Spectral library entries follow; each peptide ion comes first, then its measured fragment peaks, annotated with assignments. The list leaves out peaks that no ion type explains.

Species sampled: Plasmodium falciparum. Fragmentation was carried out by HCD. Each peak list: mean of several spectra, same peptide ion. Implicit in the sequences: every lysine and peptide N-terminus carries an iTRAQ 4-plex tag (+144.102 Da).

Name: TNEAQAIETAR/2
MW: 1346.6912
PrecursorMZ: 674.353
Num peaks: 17
145.109 30 cleaved tag
158.092 21 y1-NH3
175.119 53 y1
347.203 47 y3
461.246 29 a3
476.246 40 y4
489.242 100 b3
560.280 70 b4
589.330 47 y5
660.368 67 y6
665.345 78 precursor-H2O 2+
688.340 57 b5
759.377 44 b6
788.426 42 y7
859.464 93 y8
872.460 20 b7
1102.545 24 b9
Confidence in the match: high